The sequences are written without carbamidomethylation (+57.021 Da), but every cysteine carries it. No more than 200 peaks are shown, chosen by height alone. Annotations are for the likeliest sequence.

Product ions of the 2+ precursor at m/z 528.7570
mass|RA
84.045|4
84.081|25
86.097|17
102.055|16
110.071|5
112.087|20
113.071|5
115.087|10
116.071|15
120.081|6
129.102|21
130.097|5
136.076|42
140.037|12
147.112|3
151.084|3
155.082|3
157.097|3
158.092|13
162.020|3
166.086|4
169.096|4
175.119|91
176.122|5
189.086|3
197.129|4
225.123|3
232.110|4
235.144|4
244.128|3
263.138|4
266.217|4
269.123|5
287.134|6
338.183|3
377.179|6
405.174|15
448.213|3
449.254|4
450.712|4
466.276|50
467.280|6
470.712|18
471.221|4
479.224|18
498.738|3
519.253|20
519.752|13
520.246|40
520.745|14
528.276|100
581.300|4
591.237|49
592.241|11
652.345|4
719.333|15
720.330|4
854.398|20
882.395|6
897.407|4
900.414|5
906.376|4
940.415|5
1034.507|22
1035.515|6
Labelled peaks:
  175.12 y1
  338.18 y2
  466.28 y3
  581.30 y4
  652.35 y5
  900.41 y7
  450.71 y7²⁺
  479.22 y8²⁺
  157.10 b2
  405.17 b4
  591.24 b6
  719.33 b7
  882.40 b8
  158.09 y1-NH3
  449.25 y3-NH3
  940.42 y8-NH3
  470.71 y8-NH3²⁺
  129.10 a2
  377.18 a4
  854.40 a8
  520.25 precursor-NH3²⁺
  155.08 int GP
  244.13 int DK
  84.08 Imm-K-NH3
  112.09 Imm-R-NH3
  136.08 Imm-Y
  176.12 y1 M+1
  467.28 y3 M+1
  520.75 precursor-NH3²⁺ M+1
  592.24 b6 M+1
  720.33 b7 M+1
First choice: VGPEADKYR with a sodium ion in place of a proton (+21.982 Da) (unlocalised) 90%
Protein match: Fibrinogen gamma chain (FGG, P02679)
Species: Homo sapiens
Precursor neutral mass: 1055.499 Da

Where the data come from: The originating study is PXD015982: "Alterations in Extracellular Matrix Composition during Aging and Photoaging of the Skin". Organism: Homo sapiens. Sample details: material: skin, forearm (sun-exposed). Proteins were proteolysed with trypsin. Tandem mass spectra were obtained on LTQ Orbitrap Velos.